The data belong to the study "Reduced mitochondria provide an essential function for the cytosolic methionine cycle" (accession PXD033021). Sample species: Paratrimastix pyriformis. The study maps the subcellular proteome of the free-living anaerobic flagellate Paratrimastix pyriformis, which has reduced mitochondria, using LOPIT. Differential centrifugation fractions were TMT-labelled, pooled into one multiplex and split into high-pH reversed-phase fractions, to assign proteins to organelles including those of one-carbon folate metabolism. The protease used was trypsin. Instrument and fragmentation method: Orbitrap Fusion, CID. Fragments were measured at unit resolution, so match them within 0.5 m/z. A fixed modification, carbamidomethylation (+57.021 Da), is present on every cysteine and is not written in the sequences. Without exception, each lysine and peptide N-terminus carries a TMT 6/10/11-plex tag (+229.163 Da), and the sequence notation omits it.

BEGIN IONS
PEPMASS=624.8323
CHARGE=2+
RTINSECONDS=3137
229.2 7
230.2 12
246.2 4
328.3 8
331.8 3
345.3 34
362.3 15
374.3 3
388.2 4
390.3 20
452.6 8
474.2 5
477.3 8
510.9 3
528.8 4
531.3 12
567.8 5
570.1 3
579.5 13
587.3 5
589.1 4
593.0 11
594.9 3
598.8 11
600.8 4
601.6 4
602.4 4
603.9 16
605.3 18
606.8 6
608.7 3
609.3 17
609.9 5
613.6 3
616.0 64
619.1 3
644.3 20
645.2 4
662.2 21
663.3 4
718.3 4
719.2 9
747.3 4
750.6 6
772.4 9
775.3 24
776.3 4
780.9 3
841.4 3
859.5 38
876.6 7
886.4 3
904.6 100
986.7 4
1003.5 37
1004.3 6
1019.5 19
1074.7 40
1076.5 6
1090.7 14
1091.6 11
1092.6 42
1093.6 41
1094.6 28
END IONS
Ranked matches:
1) CSQGLEVAR: 99%
Modified residues: only the fixed ones
Chemical formula: C48[13C]4H90N15[15N]O17S
Monoisotopic mass: 1247.6495 Da
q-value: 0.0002
Protein: Uncharacterized protein (PAPYR_5637, A0ABQ8UMV8)
Position in protein: 960-968
Protein's organism: Paratrimastix pyriformis
Order not fixed by the main ion series: none
Assignments: b6 = 904.6 | p-H2O(2+) = 616.0 | b8 = 1074.7 | y8 = 859.5 | b7 = 1003.5 | y3 = 345.3 | b5 = 775.3 | b4 = 662.2 | b1 = 390.3 | y6 or b4-H2O = 644.3 | b3 = 605.3 | a1 = 362.3 | y7 = 772.4 | y3-NH3 = 328.3 | b2 = 477.3 | b7 isotope = 1004.3 | y4 = 474.2 | y2 = 246.2 | b4 isotope = 663.3 | b5 isotope = 776.3 | y8-H2O = 841.4 | b6-H2O = 886.4